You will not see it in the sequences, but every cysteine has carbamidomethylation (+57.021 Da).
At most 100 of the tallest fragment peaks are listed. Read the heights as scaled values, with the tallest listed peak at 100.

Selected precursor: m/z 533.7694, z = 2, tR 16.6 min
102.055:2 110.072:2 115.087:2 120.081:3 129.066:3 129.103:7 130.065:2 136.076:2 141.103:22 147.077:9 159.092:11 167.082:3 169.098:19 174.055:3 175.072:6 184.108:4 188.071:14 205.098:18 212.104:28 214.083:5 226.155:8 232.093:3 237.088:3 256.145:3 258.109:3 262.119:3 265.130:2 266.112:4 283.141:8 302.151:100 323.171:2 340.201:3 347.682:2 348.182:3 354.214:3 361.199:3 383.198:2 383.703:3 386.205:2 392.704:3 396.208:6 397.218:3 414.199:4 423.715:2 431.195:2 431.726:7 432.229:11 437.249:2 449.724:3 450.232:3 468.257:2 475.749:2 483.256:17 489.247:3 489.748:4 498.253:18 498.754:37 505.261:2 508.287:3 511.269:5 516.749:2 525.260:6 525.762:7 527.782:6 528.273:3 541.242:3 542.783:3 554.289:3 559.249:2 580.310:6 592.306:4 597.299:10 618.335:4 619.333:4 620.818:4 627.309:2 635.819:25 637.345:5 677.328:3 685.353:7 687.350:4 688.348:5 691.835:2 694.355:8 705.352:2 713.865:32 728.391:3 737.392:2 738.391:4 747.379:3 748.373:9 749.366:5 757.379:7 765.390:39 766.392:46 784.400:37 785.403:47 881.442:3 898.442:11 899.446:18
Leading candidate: APNPKQEPW
How sure: 99%
Other possibilities: none close
Calculated mass: 1065.5243 Da
Mass error: -0.1 ppm
Bond coverage: 8 of 8
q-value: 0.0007
Protein match: Semenogelin-1 (SEMG1, P04279)
Location: 390-398
Species: Homo sapiens
Measured neutral mass: 1065.524 Da
Termini: one end was not made by the enzyme
Order not shown by the fragments: none
Peak annotations:
* 302.15 = y2
* 766.39 = y6-H2O
* 765.39 = b7
* 784.40 = y6
* 212.10 = int. PN
* 141.10 = a2
* 169.10 = b2
* 205.10 = y1
* 498.25 = y8++
* 483.26 = int. PKQE
* 159.09 = immonium W
* 898.44 = y7
* 283.14 = b3
* 694.36 = int. PNPKQE
* 226.16 = int. PK
* 431.73 = b8++
* 525.76 = parent-NH3++ iso1
* 525.26 = parent-NH3++
* 580.31 = int. PKQEP
* 687.35 = y5
* 184.11 = int. PN-CO
* 266.11 = b3-NH3
* 618.34 = b6-H2O
* 383.70 = y6-H2O++
* 508.29 = b5
* 258.11 = int. QE
* 340.20 = int. NPK
* 747.38 = b7-H2O
* 489.25 = y8-H2O++
* 449.72 = y7++
* 541.24 = y4-H2O
* 354.21 = int. PKQ
* 392.70 = y6++
* 737.39 = a7
* 383.20 = b7++
* 102.06 = immonium E
* 437.25 = int. PNPK
* 559.25 = y4
* 468.26 = int. NPKQ
* 386.21 = int. KQE
* 431.20 = y3
* 265.13 = b3-H2O

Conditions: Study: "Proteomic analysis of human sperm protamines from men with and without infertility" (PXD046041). The sample was obtained from Homo sapiens. Proteins were digested with chymotrypsin. Data acquired on Orbitrap Fusion Lumos.